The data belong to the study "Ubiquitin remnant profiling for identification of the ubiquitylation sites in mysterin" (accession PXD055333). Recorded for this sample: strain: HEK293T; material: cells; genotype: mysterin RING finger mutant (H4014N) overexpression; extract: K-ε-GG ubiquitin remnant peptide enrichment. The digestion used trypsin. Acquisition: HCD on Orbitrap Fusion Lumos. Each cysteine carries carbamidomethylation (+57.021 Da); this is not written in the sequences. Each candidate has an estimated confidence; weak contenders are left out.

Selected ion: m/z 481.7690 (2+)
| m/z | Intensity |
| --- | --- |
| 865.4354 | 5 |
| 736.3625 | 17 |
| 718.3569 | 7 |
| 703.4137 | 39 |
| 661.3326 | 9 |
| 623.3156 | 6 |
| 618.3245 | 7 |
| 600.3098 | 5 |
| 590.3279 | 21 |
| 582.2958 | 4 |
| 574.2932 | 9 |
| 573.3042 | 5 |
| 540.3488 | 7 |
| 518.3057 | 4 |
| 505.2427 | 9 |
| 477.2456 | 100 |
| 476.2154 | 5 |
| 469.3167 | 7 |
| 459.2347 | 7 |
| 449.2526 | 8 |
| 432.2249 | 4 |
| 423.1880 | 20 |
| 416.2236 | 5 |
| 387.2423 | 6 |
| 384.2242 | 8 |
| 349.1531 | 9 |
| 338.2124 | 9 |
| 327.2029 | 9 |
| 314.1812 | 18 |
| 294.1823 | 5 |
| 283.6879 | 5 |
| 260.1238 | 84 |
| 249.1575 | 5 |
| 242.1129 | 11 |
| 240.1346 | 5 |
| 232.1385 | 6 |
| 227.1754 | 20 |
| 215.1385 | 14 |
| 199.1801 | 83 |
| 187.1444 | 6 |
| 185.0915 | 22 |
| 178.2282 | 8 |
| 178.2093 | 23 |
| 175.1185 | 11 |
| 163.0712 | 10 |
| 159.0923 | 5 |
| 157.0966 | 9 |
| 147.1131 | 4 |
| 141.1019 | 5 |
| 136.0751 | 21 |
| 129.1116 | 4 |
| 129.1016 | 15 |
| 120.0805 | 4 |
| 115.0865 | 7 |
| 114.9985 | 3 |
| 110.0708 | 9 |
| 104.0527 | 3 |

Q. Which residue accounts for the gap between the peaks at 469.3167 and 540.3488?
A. The spacing of 71.0321 matches alanine (A), whose residue mass is 71.0371.

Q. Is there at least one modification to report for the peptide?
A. Yes, it is modified: a diglycine remnant of ubiquitin on K3.

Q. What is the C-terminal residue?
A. G, glycine.

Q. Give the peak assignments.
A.
163.0712: y2
260.1238: y3
423.1880: y4
736.3625: y6
227.1754: b2
469.3167: b3
540.3488: b4
703.4137: b5
242.1129: y3-H2O
476.2154: y5-H2O
718.3569: y6-H2O
416.2236: y7-H2O++
199.1801: a2
157.0966: int(PS-CO)
185.0915: int(PS)
314.1812: int(K(gg)A)
477.2456: int(K(gg)AY)
590.3279: int(IK(gg)AY)
136.0751: imm Y

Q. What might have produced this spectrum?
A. IIK(gg)AYPSG
Probability correct: 99%

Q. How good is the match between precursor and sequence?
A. The deviation from the calculated m/z of 481.7689 is +0.2 ppm.

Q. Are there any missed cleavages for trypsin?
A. No, none.

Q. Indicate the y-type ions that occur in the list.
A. y2, y3, y4 and y6.